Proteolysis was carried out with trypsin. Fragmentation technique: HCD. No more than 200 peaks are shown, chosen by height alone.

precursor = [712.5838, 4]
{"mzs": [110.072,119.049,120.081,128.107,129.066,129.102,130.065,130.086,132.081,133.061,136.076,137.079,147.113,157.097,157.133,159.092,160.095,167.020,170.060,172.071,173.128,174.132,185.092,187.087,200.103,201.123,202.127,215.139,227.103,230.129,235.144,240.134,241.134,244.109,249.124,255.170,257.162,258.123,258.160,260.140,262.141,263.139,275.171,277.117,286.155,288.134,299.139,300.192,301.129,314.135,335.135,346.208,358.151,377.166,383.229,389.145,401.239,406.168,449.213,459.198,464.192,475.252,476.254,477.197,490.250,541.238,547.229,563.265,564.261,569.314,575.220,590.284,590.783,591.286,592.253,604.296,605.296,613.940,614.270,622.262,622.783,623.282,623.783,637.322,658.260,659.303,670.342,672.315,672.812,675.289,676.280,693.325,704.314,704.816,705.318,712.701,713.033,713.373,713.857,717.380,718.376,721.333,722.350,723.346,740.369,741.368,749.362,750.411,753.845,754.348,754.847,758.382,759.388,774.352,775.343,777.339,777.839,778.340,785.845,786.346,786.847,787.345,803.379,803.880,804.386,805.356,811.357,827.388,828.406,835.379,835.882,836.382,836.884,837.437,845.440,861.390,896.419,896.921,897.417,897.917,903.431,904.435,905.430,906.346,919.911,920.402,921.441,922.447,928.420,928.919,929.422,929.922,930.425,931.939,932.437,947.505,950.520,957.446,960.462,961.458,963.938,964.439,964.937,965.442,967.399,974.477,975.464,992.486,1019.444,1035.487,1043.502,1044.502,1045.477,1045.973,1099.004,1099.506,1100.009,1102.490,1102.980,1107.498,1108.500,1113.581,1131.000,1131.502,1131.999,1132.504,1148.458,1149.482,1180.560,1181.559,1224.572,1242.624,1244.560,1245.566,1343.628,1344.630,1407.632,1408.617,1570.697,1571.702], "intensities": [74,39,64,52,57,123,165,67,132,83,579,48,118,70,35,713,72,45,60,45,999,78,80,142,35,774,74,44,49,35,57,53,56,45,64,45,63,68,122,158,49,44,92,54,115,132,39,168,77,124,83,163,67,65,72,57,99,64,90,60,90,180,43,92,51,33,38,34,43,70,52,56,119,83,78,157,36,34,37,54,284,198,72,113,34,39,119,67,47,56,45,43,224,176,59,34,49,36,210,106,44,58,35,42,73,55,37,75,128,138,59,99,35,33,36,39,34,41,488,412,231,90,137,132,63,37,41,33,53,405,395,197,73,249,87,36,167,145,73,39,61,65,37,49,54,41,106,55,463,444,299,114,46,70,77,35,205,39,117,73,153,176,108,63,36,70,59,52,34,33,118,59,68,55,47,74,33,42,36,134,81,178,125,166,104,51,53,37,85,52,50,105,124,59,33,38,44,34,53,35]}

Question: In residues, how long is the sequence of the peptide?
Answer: 23 residues.

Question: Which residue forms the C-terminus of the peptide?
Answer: Lysine (K)

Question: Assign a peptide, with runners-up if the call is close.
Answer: SLVTWGNYAWVYYHM[Oxidation]DQLEEAQK (99%)

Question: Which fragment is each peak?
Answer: [(173.13, "a2"), (201.12, "b2"), (159.09, "immonium W"), (136.08, "immonium Y"), (785.85, "y12^2"), (928.42, "y14^2"), (928.92, "y14^2 M+1"), (786.35, "y12^2 M+1"), (835.38, "y13^2"), (835.88, "y13^2 M+1"), (929.42, "y14^2 M+2"), (622.78, "y10^2"), (786.85, "y12^2 M+2"), (704.31, "y11^2"), (623.28, "y10^2 M+1"), (836.38, "y13^2 M+2"), (475.25, "y4"), (704.82, "y11^2 M+1"), (964.44, "y15^2 M+1"), (300.19, "b3"), (896.42, "y14-64^2"), (1131.50, "y18^2 M+1"), (346.21, "y3"), (260.14, "internal TW-28"), (604.30, "y5"), (963.94, "y15^2"), (896.92, "y14-64^2 M+1"), (754.35, "y12-64^2 M+1"), (803.38, "y13-64^2"), (1107.50, "y9"), (803.88, "y13-64^2 M+1"), (288.13, "internal TW"), (753.85, "y12-64^2"), (1131.00, "y18^2"), (1244.56, "y10"), (129.10, "y1-18"), (258.16, "internal WV-28"), (590.78, "y10-64^2"), (1043.50, "y9-64"), (147.11, "y1"), (960.46, "y8"), (286.16, "internal WV"), (929.92, "y14^2 M+3"), (964.94, "y15^2 M+2"), (717.38, "y6"), (921.44, "b8"), (1132.00, "y18^2 M+2"), (401.24, "b4"), (758.38, "b7"), (275.17, "y2"), (787.35, "y12^2 M+3"), (464.19, "internal YYH"), (845.44, "y7"), (1180.56, "y10-64"), (591.29, "y10-64^2 M+1"), (335.14, "internal GNY"), (1108.50, "y9 M+1"), (174.13, "a2 M+1"), (301.13, "internal YH"), (932.44, "y15-64^2 M+1"), (110.07, "immonium H"), (202.13, "b2 M+1"), (1099.51, "y18-64^2 M+1"), (836.88, "y13^2 M+3"), (961.46, "y8 M+1"), (897.42, "y14-64^2 M+2"), (740.37, "b7-18"), (623.78, "y10^2 M+2"), (383.23, "b4-18"), (160.10, "immonium W M+1"), (931.94, "y15-64^2"), (974.48, "b9-18"), (569.31, "b5-18"), (258.12, "internal AW"), (1045.48, "y16^2"), (672.32, "y11-64^2"), (358.15, "internal WGN"), (130.09, "y1-17"), (904.44, "b8-18 M+1"), (965.44, "y15^2 M+3"), (257.16, "y2-18"), (804.39, "y13-64^2 M+2"), (903.43, "b8-18"), (459.20, "internal TWGN"), (754.85, "y12-64^2 M+2"), (1245.57, "y10 M+1"), (1044.50, "y9-64 M+1"), (975.46, "b9-17"), (705.32, "y11^2 M+2"), (235.14, "internal VY-28"), (922.45, "b8 M+1"), (741.37, "b7-18 M+1"), (1045.97, "y16^2 M+1"), (919.91, "y14-17^2"), (828.41, "y7-17"), (1570.70, "y12"), (1181.56, "y10-64 M+1"), (992.49, "b9"), (1132.50, "y18^2 M+3"), (137.08, "immonium Y M+1"), (1099.00, "y18-64^2"), (672.81, "y11-64^2 M+1"), (172.07, "internal GN"), (244.11, "internal WG"), (1407.63, "y11"), (263.14, "internal VY"), (476.25, "y4 M+1"), (1102.49, "y17^2"), (778.34, "y12-17^2 M+2"), (777.34, "y12-17^2"), (897.92, "y14-64^2 M+3"), (1344.63, "y11-64 M+1"), (605.30, "y5 M+1"), (759.39, "b7 M+1"), (1571.70, "y12 M+1"), (200.10, "internal AQ"), (230.13, "internal AW-28"), (563.27, "internal VYYH"), (777.84, "y12-17^2 M+1"), (1100.01, "y18-64^2 M+2"), (1343.63, "y11-64")]

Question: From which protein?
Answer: Interferon-induced protein with tetratricopeptide repeats 5 (IFIT5, Q13325), residues 93 to 115.

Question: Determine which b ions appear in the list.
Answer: b2, b3, b4, b7, b8 and b9.